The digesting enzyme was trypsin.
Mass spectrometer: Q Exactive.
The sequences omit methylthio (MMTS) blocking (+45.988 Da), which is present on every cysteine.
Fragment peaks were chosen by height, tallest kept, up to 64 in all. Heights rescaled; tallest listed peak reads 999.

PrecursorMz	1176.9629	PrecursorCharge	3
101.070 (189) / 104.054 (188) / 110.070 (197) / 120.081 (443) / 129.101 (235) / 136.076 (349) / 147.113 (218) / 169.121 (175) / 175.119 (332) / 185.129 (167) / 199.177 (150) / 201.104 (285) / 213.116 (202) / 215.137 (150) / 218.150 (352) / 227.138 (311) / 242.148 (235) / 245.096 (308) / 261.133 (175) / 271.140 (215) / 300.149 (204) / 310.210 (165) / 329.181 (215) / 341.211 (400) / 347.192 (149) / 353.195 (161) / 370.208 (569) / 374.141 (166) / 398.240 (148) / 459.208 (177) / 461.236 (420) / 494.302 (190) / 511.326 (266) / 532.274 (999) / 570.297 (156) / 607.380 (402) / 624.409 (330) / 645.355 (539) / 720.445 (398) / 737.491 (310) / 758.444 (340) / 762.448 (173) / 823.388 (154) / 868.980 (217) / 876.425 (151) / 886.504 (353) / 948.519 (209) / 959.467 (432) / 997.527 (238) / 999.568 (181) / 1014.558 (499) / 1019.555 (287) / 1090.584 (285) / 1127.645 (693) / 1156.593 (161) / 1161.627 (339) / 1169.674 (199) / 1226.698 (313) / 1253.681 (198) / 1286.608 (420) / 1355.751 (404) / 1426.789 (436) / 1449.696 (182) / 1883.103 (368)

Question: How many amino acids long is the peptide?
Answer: 32 amino acid residues.

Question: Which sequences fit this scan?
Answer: LLNLGLITESQAYTLEDEVAEVLQQLIANEAK
ID confidence: almost certain, 99%

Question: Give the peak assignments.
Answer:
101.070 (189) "immonium Q" / 104.054 (188) "none" / 110.070 (197) "none" / 120.081 (443) "none" / 129.101 (235) "y1-H2O" / 136.076 (349) "immonium Y" / 147.113 (218) "y1" / 169.121 (175) "none" / 175.119 (332) "none" / 185.129 (167) "int IA" / 199.177 (150) "a2" / 201.104 (285) "none" / 213.116 (202) "none" / 215.137 (150) "int IT" / 218.150 (352) "y2" / 227.138 (311) "none" / 242.148 (235) "int LQ" / 245.096 (308) "none" / 261.133 (175) "none" / 271.140 (215) "none" / 300.149 (204) "none" / 310.210 (165) "none" / 329.181 (215) "y3-H2O" / 341.211 (400) "none" / 347.192 (149) "y3" / 353.195 (161) "none" / 370.208 (569) "int LQQ" / 374.141 (166) "none" / 398.240 (148) "int LNLG" / 459.208 (177) "int TLED" / 461.236 (420) "y4" / 494.302 (190) "b5-NH3" / 511.326 (266) "b5" / 532.274 (999) "y5" / 570.297 (156) "none" / 607.380 (402) "b6-NH3" / 624.409 (330) "b6" / 645.355 (539) "y6" / 720.445 (398) "none" / 737.491 (310) "b7" / 758.444 (340) "y7" / 762.448 (173) "none" / 823.388 (154) "none" / 868.980 (217) "none" / 876.425 (151) "none" / 886.504 (353) "y8" / 948.519 (209) "none" / 959.467 (432) "none" / 997.527 (238) "y9-NH3" / 999.568 (181) "none" / 1014.558 (499) "y9" / 1019.555 (287) "none" / 1090.584 (285) "none" / 1127.645 (693) "y10" / 1156.593 (161) "none" / 1161.627 (339) "none" / 1169.674 (199) "none" / 1226.698 (313) "y11" / 1253.681 (198) "none" / 1286.608 (420) "none" / 1355.751 (404) "y12" / 1426.789 (436) "y13" / 1449.696 (182) "none" / 1883.103 (368) "none"

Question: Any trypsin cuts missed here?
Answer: Missed cleavages: none.